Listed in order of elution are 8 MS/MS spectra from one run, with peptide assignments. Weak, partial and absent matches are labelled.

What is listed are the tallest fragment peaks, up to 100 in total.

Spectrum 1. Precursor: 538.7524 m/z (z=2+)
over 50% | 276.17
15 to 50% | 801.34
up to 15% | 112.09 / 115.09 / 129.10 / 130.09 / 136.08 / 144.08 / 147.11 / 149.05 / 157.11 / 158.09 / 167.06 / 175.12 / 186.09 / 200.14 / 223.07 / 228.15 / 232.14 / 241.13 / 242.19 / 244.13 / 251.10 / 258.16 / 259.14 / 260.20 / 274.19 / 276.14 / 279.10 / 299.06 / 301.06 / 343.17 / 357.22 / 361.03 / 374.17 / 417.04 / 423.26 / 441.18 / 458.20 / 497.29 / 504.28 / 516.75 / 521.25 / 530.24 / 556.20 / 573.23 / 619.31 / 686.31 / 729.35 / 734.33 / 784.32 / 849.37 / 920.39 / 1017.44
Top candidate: RADDDLDTR
ID confidence: 0.99
Chemical formula: C41H69N15O19
Mass error: +0.8 ppm
Peptide ends: one end was not made by the enzyme
Residues the ladder does not order: none
Ion assignments:
  276.17 y2+
  801.34 b7+
  573.23 b5+
  458.20 b4+
  175.12 y1+
  343.17 b3+
  530.24 p-NH3++
  784.32 b7-NH3+
  504.28 y4+
  259.14 y2-NH3+
  619.31 y5+
  158.09 y1-NH3+
  734.33 y6+
  157.11 y1-H2O+
  556.20 b5-NH3+
  112.09 imm R-NH3
  686.31 b6+
  258.16 y2-H2O+
  920.39 y8+
  441.18 b4-NH3+
  849.37 y7+
  228.15 b2+
  374.17 y3-NH3+
  244.13 y4-NH3++

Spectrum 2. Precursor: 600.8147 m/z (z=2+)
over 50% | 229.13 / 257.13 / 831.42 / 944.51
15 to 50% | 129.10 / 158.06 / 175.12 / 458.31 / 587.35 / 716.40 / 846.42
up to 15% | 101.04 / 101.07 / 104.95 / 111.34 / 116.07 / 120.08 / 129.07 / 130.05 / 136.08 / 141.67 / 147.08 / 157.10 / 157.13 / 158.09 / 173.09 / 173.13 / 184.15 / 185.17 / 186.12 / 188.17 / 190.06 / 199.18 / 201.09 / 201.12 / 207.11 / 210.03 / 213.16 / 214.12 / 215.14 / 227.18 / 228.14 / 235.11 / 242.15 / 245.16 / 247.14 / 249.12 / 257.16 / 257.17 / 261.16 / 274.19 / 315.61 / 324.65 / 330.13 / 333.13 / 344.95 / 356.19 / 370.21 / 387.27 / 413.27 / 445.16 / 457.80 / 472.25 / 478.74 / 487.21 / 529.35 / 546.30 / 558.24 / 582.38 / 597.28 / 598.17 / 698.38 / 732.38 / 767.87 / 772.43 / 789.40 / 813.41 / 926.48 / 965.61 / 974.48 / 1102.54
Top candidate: [+43.0058]-GGVIDEEALVR
ID confidence: 0.85
Chemical formula: C50H85N15O19
Mass error: +0.2 ppm
Residues the ladder does not order: none
Ion assignments:
  257.13 b3+
  229.13 a3+
  944.51 y8+
  831.42 y7+
  175.12 y1+
  716.40 y6+
  587.35 y5+
  158.06 b2+
  458.31 y4+
  129.10 GV-CO internal
  274.19 y2+
  185.17 VI-CO internal
  387.27 y3+
  445.16 DEEA internal
  370.21 b4+
  157.10 GV internal
  101.04 b1+
  213.16 VI internal
  257.17 y2-NH3+
  813.41 y7-H2O+
  487.21 IDEE internal
  158.09 y1-NH3+
  330.13 EEA internal
  698.38 y6-H2O+

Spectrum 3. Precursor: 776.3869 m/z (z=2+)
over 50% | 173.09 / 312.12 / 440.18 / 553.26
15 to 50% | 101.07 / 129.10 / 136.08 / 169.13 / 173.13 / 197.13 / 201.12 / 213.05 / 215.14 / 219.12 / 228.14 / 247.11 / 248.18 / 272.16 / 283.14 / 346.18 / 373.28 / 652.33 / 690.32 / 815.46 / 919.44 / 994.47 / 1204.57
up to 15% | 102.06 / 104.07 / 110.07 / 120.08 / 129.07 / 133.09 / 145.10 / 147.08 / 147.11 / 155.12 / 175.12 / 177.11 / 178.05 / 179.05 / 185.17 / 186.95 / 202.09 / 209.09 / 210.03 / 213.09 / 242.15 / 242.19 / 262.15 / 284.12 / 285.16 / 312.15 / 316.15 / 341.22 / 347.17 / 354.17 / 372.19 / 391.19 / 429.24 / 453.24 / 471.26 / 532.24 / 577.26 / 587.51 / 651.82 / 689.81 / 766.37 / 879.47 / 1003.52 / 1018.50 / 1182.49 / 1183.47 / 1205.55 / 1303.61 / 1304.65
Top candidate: M[+15.9949]VVDAVTQLGEESR as its M+2 isotope
ID confidence: 0.99
Chemical formula: C63H108N18O25S
Residues the ladder does not order: M1-V2, D4-A5, T7-L9, G10-E11
Ion assignments:
  219.12 a2+
  101.07 imm Q
  652.33 y12++
  247.11 b2+
  919.44 y8+
  1204.57 y11+
  346.18 b3+
  175.12 y1+
  577.26 y5+
  102.06 imm E
  1018.50 y9+
  532.24 b5+
  262.15 y2+
  766.37 p-H2O++
  391.19 y3+

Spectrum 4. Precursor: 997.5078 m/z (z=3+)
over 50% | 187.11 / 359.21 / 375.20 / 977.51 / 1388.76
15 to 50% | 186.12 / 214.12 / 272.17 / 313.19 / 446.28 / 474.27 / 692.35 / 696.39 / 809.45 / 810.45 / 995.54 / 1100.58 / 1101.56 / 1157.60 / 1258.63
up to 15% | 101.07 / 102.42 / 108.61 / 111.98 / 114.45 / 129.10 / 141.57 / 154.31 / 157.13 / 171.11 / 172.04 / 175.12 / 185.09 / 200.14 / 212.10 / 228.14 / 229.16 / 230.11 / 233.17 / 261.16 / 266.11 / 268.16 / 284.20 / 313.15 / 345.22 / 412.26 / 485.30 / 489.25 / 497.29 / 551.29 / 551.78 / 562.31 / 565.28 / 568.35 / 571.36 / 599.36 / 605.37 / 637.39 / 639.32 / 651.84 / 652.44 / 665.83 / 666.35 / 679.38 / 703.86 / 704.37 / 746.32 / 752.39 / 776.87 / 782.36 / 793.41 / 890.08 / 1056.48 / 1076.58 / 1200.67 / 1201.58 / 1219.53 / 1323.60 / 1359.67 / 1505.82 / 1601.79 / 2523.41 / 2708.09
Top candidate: QTPPPPPISTGQEAGTATTGPSDMVIVSPR as its M+1 isotope
ID confidence: 0.90
Chemical formula: C128H209N35O45S
Residues the ladder does not order: Q1-T2, P3-T18, P21-V25, I26-V27
Ion assignments:
  359.21 y3+
  1157.60 y11+
  810.45 b8-H2O+
  1100.58 y10+
  1258.63 y12+
  272.17 y2+
  101.07 a1+
  571.36 y5+
  599.36 PPPPPI internal
  212.10 b2-H2O+
  175.12 y1+
  230.11 b2+

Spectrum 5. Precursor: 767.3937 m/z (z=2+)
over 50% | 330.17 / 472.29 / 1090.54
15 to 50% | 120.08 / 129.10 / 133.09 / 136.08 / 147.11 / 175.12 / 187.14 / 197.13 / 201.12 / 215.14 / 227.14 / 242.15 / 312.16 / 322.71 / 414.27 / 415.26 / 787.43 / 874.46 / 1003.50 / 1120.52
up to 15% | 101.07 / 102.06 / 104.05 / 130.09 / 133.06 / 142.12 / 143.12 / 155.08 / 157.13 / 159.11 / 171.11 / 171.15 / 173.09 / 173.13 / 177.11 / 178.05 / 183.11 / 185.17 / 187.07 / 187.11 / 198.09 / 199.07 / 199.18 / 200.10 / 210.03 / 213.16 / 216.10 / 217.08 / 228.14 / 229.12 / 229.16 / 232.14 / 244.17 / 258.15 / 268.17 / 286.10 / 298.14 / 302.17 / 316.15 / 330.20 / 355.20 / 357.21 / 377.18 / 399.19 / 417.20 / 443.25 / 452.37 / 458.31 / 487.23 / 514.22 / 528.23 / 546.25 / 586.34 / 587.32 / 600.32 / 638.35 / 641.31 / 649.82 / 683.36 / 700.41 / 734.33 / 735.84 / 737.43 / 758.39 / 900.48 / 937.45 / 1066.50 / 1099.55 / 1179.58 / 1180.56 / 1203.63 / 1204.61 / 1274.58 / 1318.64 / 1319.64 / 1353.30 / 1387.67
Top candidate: ITDISESSIDPLSR as its M+1 isotope
ID confidence: 0.99
Chemical formula: C64H109N17O26
Residues the ladder does not order: I1-T2, P11-S13
Ion assignments:
  472.29 y4+
  330.17 b3+
  1090.54 y10+
  874.46 y8+
  312.16 b3-H2O+
  201.12 IS internal
  215.14 b2+
  187.14 a2+
  415.26 a4+
  787.43 y7+
  175.12 y1+
  1003.50 y9+
  197.13 b2-H2O+
  1319.64 y12+ M+1
  217.08 TD internal
  587.32 y5+
  758.39 p-NH3++
  1318.64 y12+
  683.36 y6-NH3+
  229.12 DI internal
  302.17 a3+
  443.25 b4+
  1203.63 y11+
  700.41 y6+
  183.11 IS-H2O internal
  641.31 b6-H2O+
  102.06 imm E
  417.20 TDIS internal
  199.07 TD-H2O internal
  173.13 IS-CO internal

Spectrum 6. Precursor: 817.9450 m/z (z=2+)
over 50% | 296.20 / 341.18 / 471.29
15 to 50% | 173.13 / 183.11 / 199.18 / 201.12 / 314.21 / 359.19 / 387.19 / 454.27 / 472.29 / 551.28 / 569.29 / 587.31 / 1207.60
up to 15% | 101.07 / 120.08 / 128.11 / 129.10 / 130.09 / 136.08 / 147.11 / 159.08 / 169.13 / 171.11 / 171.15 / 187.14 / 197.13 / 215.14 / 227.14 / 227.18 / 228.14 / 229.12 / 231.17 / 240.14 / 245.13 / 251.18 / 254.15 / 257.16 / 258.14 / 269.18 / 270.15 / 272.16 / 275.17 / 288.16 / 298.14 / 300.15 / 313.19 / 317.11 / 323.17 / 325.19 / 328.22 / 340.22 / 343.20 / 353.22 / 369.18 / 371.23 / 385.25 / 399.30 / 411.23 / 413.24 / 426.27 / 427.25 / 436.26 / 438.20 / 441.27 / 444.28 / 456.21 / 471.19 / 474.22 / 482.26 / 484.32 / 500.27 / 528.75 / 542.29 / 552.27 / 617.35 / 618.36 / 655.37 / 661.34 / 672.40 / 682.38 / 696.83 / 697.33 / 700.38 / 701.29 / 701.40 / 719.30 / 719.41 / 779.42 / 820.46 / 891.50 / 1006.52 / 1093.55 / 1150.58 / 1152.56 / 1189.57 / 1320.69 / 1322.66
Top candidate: VTLIGGSDATTFPVQK as its M+1 isotope
ID confidence: 0.99
Chemical formula: C73H120N18O24
Residues the ladder does not order: V1-T2, P13-V14
Ion assignments:
  296.20 b3-H2O+
  471.29 y4+
  201.12 b2+
  1207.60 y12+
  199.18 LI-CO internal
  183.11 b2-H2O+
  314.21 b3+
  173.13 a2+
  454.27 y4-NH3+
  618.36 y5+
  275.17 y2+
  215.14 TL internal
  258.14 y2-NH3+
  325.19 PVQ internal
  1150.58 y11+
  1320.69 y13+
  719.41 y6+
  820.46 y7+
  1006.52 y9+
  891.50 y8+
  227.18 LI internal
  1093.55 y10+
  385.25 TLIG internal
  187.14 TL-CO internal
  120.08 imm F
  129.10 y1-H2O+
  147.11 y1+
  257.16 y2-H2O+
  197.13 PV internal
  328.22 TLI internal
  171.11 IG internal
  130.09 y1-NH3+
  101.07 imm Q
  228.14 VQ internal
  169.13 PV-CO internal
  701.40 y6-H2O+
  245.13 FP internal
  484.32 b5+
  317.11 GGSD internal

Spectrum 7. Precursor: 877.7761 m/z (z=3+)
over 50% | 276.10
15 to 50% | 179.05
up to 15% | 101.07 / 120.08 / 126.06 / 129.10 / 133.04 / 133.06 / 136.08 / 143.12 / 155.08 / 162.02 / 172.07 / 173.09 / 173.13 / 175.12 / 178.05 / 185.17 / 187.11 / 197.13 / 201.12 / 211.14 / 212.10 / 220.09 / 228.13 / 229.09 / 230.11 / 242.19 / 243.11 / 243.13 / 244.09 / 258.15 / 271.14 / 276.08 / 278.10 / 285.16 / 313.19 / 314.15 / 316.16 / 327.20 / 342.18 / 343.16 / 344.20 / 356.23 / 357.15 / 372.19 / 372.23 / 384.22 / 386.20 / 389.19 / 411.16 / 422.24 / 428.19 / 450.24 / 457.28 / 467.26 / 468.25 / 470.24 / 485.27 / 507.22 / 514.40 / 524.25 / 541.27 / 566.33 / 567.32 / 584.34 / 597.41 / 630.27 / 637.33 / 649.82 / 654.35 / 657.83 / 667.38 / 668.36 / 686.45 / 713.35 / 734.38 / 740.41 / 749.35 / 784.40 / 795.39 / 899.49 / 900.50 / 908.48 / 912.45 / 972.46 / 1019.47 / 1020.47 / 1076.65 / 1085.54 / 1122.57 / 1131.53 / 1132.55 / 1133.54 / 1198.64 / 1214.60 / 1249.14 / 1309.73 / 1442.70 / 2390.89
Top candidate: TVGNIVTGDDLQTQFIINNQALPC[+57.0215]
ID confidence: 0.90
Chemical formula: C113H183N31O39S
Mass error: +2.1 ppm
Peptide ends: one end was not made by the enzyme
Residues the ladder does not order: T1-V2, T7-D10, Q12-A21
Ion assignments:
  276.10 y2+
  179.05 y1+
  428.19 NNQA internal
  173.13 a2+
  485.27 b5+
  120.08 imm F
  230.11 QT internal
  584.34 b6+
  201.12 b2+
  389.19 y3+
  357.15 NNQ internal
  372.19 b4+
  101.07 imm Q
  285.16 GNI internal
  467.26 b5-H2O+
  457.28 a5+
  243.11 NQ internal
  384.22 VGNI internal
  314.15 NQA internal
  470.24 INNQ internal
  567.32 b6-NH3+
  566.33 b6-H2O+
  972.46 b10+
  468.25 b5-NH3+
  271.14 VGN internal
  212.10 QT-H2O internal
  1085.54 b11+
  342.18 INN internal
  258.15 b3+
  228.13 NI internal
  229.09 NN internal
  133.04 imm C(cam)
  211.14 LP internal
  313.19 QAL internal
  172.07 GN internal
  327.20 NIV internal
  667.38 b7-H2O+

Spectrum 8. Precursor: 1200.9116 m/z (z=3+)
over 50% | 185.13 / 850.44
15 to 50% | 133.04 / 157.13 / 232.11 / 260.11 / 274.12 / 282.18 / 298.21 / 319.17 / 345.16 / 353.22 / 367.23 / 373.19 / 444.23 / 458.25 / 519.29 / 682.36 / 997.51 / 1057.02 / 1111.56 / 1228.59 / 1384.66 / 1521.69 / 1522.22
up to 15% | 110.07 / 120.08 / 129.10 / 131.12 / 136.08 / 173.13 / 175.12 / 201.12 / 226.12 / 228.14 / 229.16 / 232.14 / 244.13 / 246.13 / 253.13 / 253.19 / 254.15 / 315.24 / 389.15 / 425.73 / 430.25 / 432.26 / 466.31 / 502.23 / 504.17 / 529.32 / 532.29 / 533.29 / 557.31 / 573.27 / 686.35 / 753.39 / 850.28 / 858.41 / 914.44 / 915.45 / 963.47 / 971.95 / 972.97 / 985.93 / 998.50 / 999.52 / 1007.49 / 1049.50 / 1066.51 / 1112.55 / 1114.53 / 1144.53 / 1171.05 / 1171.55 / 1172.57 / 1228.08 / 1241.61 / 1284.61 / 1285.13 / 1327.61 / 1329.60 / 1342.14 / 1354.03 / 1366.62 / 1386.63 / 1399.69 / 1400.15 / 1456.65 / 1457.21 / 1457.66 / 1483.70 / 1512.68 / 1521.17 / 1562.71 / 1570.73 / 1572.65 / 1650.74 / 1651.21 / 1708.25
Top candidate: IALC[+57.0215]VEDDNLN[+0.9840]LDGLDKDTVGSENFPAYSISGR as its M+2 isotope
ID confidence: 0.55
Could also be: IALC[+57.0215]VEDDNLNLDGLDKDTVGSENFPAYSISGR as its M+3 isotope 0.30; IALC[+57.0215]VEDDN[+0.9840]LNLDGLDKDTVGSENFPAYSISGR as its M+2 isotope 0.05
Ion assignments (top candidate):
  850.44 y8+
  185.13 b2+
  157.13 a2+
  274.12 LC[+57.0215] internal
  298.21 b3+
  1384.66 y13+
  345.16 ALC[+57.0215] internal
  519.29 y5+
  444.23 ALC[+57.0215]V internal
  319.17 y3+
  1521.69 y28++
  133.04 imm C(cam)
  997.51 y9+
  232.11 C[+57.0215]V-CO internal
  1228.59 y23++
  1111.56 y10+
  373.19 LC[+57.0215]V internal
  682.36 y6+
  458.25 b4+
  1057.02 y20++
  260.11 C[+57.0215]V internal
  1114.53 y21++
  557.31 b5+
  175.12 y1+
  1171.55 b22-NH3++
  432.26 y4+
  430.25 a4+
  232.14 y2+
  228.14 NL internal
  389.15 C[+57.0215]VE internal
  1342.14 y25++
  246.13 LC[+57.0215]-CO internal
  425.73 y8++
  136.08 imm Y
  971.95 y18++
  244.13 DK internal
  914.44 y17++
  1327.61 y12+
  1512.68 y28-H2O++
  1049.50 b19-H2O++
  529.32 a5+
  502.23 LC[+57.0215]VE internal
  201.12 TV internal
  753.39 y7+
  1285.13 y24++
  504.17 C[+57.0215]VED internal
  1366.62 y13-H2O+
  1171.05 y22++
  1562.71 y29-NH3++
  120.08 imm F
  686.35 b6+
  1483.70 y14+

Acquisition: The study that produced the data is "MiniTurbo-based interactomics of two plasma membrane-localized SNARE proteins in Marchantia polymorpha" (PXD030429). Organism: Marchantia polymorpha. The study sets up miniTurbo-based proximity biotin labelling in the liverwort Marchantia polymorpha, using the plasma membrane SNARE proteins MpSYP12A and MpSYP13B as baits. Streptavidin pulldowns are compared with a Myc co-immunoprecipitation approach to identify candidate interactors of each SNARE. Digestion was done with trypsin. Spectra were recorded on Q Exactive using HCD fragmentation.